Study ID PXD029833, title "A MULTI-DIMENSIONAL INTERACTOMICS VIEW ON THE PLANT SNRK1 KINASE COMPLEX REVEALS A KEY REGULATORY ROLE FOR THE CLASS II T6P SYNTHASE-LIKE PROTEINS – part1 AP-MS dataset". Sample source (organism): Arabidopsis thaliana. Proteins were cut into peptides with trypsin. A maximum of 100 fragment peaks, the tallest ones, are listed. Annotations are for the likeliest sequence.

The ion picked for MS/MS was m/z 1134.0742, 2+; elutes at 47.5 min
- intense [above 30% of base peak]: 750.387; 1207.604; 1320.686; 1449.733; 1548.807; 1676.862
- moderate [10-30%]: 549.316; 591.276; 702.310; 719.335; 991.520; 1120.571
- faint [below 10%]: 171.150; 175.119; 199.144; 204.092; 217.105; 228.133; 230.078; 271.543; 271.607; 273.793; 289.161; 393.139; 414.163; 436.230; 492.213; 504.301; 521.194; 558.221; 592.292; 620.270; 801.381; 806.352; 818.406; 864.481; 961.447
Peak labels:
- 171.150: a2
- 175.119: y1
- 199.144: b2
- 228.133: int. QV
- 230.078: int. DN
- 289.161: y2
- 393.139: int. DNY
- 436.230: y3
- 549.316: y4
- 591.276: b5
- 702.310: b6-NH3
- 719.335: b6
- 750.387: y6
- 801.381: b7-NH3
- 818.406: b7
- 991.520: y8
- 1120.571: y9
- 1207.604: y10
- 1320.686: y11
- 1449.733: y12
- 1548.807: y13
- 1676.862: y14
Leading candidate: VVDNYQVELSEQISNLFNR [0.99]
Modifications: none
Explained intensity: 85%
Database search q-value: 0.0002
Measured neutral mass: 2266.134 Da
Order not shown by the fragments: D3-Y5, Q12-I13, S14-N15